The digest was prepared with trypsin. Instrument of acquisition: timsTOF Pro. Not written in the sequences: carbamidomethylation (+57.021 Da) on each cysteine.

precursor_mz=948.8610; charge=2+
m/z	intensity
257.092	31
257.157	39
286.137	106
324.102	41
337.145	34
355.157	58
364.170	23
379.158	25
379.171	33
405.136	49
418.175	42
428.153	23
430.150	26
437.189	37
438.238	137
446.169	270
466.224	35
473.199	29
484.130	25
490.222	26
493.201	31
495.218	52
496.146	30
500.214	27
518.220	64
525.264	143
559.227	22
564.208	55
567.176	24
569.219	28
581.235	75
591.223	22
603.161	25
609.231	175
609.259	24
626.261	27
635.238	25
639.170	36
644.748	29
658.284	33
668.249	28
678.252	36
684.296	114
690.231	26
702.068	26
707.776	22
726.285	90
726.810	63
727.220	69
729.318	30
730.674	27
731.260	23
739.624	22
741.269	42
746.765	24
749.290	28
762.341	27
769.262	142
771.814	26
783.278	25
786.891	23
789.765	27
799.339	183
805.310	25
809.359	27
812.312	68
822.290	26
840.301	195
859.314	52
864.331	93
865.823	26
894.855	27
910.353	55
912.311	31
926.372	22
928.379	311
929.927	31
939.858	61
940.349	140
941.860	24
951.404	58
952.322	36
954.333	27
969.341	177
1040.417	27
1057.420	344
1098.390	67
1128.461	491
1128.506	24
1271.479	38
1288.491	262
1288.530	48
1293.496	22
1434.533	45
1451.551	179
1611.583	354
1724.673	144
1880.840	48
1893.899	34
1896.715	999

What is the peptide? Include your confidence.
1. GDLCYCAEENCSYQK - 99%

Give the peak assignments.
b(3) 286.137 | internal-CY 324.102 | internal-SYQ 379.158 | a(4) 418.175 | b(4)-H2O 428.153 | y(3) 438.238 | b(4) 446.169 | internal-CYC 484.130 | y(4) 525.264 | a(5) 581.235 | b(5)-H2O 591.223 | b(5) 609.231 | y(10) 2+ 644.748 | y(11) 2+ 726.285 | a(6) 741.269 | b(6) 769.262 | y(6) 799.339 | b(7)-H2O 822.290 | b(7) 840.301 | y(7) 928.379 | precursor-H2O 2+ 939.858 | precursor-NH3 2+ 940.349 | b(8) 969.341 | y(8) 1057.420 | b(9) 1098.390 | y(9) 1128.461 | y(10) 1288.491 | y(11)-NH3 1434.533 | y(11) 1451.551 | y(12) 1611.583 | y(13) 1724.673 | precursor 1896.715

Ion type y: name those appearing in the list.
y3, y4, y6, y7, y8, y9, y10, y11, y12 and y13.

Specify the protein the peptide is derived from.
Complement C3-H2 (Q9YIA8, Cyprinus carpio), residues 1486 to 1500.

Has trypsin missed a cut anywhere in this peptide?
No site was missed.

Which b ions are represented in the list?
b3, b4, b5, b6, b7, b8 and b9.